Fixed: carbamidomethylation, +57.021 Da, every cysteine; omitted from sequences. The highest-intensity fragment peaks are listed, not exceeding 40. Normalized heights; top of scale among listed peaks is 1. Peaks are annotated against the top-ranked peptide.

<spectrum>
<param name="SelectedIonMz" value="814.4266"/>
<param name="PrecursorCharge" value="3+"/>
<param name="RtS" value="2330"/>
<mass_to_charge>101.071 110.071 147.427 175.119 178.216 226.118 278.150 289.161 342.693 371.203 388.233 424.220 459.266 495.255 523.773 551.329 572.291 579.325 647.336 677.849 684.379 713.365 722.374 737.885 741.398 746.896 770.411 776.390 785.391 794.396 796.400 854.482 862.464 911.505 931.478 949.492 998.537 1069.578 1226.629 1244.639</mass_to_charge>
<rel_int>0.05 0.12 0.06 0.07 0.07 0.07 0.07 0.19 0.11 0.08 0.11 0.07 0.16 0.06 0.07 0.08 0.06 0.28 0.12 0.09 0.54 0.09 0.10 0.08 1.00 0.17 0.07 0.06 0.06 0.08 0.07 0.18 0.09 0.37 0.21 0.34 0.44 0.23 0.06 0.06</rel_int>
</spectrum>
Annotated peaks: 101.071: a2, 110.071: H immonium, 175.119: y1, 226.118: int PQ, 289.161: y3, 342.693: y7^2, 371.203: y8^2, 388.233: y4, 424.220: int PPTQ, 459.266: y5, 495.255: int PPTQA, 523.773: b10^2, 551.329: a6, 579.325: b6, 677.849: b13-H2O^2, 684.379: y7, 713.365: b14-H2O^2, 722.374: b14^2, 737.885: y16-H2O^2, 741.398: y8, 746.896: y16^2, 785.391: b16-H2O^2, 794.396: b16^2, 854.482: y9, 862.464: b8, 911.505: y10, 931.478: b9-H2O, 949.492: b9, 998.537: y11, 1069.578: y12, 1226.629: b12-H2O, 1244.639: b12
Leading candidate: GASLLHPWSPPTQASGLGPQAVGGR
Match confidence: 0.99
Error: -1.3 ppm | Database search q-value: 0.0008

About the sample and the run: The sample: run type: standard; material: synthetic tryptic peptide pool. Precursors were fragmented using HCD; instrument: Orbitrap Fusion ETD. Material: synthetic peptides.